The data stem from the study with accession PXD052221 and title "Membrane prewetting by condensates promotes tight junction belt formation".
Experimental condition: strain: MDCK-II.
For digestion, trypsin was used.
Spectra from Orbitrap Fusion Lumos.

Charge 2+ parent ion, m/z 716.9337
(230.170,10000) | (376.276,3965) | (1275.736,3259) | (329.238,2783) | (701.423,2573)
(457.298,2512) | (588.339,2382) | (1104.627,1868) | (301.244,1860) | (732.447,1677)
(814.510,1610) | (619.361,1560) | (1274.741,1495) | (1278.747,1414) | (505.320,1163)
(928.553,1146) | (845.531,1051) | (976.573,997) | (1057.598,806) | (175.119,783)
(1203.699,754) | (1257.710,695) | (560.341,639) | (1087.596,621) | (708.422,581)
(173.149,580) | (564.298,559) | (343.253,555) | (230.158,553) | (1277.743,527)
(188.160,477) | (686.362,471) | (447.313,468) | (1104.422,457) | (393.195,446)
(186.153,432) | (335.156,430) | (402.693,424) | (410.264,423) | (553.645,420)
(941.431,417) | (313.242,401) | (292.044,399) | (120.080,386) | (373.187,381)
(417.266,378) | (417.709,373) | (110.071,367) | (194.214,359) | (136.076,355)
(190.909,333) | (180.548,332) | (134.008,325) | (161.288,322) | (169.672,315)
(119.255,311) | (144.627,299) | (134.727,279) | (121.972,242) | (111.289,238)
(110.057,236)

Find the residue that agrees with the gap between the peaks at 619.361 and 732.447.
Taking the difference yields 113.086, in agreement with leucine or isoleucine (L/I), residue mass 113.084.

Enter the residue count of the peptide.
Length: 8 residues.

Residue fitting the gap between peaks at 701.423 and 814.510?
The distance between the peaks is 113.087, which fits the residue mass of leucine or isoleucine (L/I), 113.084.

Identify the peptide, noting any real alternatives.
- [TMT6plex]-VQMLLNEK[TMT6plex] (confidence 99%)

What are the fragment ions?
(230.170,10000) tag ion | (376.276,3965) y1 | (1275.736,3259) ? | (329.238,2783) b1 | (701.423,2573) b4
(457.298,2512) b2 | (588.339,2382) b3 | (1104.627,1868) y7 | (301.244,1860) a1 | (732.447,1677) y4
(814.510,1610) b5 | (619.361,1560) y3 | (1274.741,1495) ? | (1278.747,1414) ? | (505.320,1163) y2
(928.553,1146) b6 | (845.531,1051) y5 | (976.573,997) y6 | (1057.598,806) b7 | (175.119,783) ?
(1203.699,754) ? | (1257.710,695) ? | (560.341,639) a3 | (1087.596,621) y7-NH3 | (708.422,581) parent-NH3 2+
(173.149,580) ? | (564.298,559) ? | (343.253,555) ? | (230.158,553) ? | (1277.743,527) ?
(188.160,477) ? | (686.362,471) ? | (447.313,468) ? | (1104.422,457) ? | (393.195,446) ?
(186.153,432) ? | (335.156,430) ? | (402.693,424) ? | (410.264,423) ? | (553.645,420) ?
(941.431,417) ? | (313.242,401) ? | (292.044,399) ? | (120.080,386) ? | (373.187,381) ?
(417.266,378) ? | (417.709,373) ? | (110.071,367) ? | (194.214,359) ? | (136.076,355) ?
(190.909,333) ? | (180.548,332) ? | (134.008,325) ? | (161.288,322) ? | (169.672,315) ?
(119.255,311) ? | (144.627,299) ? | (134.727,279) ? | (121.972,242) ? | (111.289,238) ?
(110.057,236) ?

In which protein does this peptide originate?
Multiple inositol polyphosphate phosphatase 1 (A0A8C0TM88), residues 750 to 757; the same sequence is also encoded elsewhere (other genes: 4).